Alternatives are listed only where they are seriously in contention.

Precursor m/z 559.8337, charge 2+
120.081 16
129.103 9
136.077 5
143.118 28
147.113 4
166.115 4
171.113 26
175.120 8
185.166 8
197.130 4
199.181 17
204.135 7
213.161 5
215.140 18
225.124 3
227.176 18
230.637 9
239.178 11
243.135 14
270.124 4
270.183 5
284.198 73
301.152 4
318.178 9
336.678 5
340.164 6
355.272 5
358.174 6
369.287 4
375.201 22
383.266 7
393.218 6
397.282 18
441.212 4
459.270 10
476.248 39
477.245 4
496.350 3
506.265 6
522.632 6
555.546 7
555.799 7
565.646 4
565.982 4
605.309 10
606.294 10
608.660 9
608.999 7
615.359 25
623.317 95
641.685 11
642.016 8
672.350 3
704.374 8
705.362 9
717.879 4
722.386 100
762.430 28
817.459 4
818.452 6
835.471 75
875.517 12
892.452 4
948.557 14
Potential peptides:
1. GLILVFTGNGK | almost certain, 99%
Formula: C52H87N13O14; Theoretical neutral mass: 1117.6495 Da; Precursor error: +2.9 ppm; Share of listed intensity explained: 70%; Bonds covered: 9 of 10; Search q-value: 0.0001; Observed mass: 1117.653 Da; Residues the ladder does not order: G1-L2
Fragment annotation: [(722.39, "y7"), (623.32, "y6"), (835.47, "y8"), (284.20, "b3"), (476.25, "y5"), (143.12, "a2"), (171.11, "b2"), (375.20, "y4"), (397.28, "b4"), (227.18, "int LI"), (199.18, "int LI-CO"), (120.08, "Imm-F"), (948.56, "y9"), (606.29, "y6-NH3"), (605.31, "y6-H2O"), (129.10, "y1-H2O"), (318.18, "y3"), (705.36, "y7-NH3"), (704.37, "y7-H2O"), (185.17, "int LV-CO"), (204.14, "y2"), (358.17, "y4-NH3"), (818.45, "y8-NH3"), (213.16, "int LV"), (369.29, "a4"), (147.11, "y1"), (817.46, "y8-H2O"), (301.15, "y3-NH3"), (496.35, "b5")]

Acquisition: The material is from Desulfofundulus sp. TPOSR. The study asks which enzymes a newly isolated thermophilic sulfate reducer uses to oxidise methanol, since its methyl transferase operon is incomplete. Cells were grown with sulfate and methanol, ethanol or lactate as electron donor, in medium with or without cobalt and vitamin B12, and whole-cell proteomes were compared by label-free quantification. Digestion enzyme: trypsin. Acquisition details: instrument Orbitrap Exploris 480, fragmentation HCD.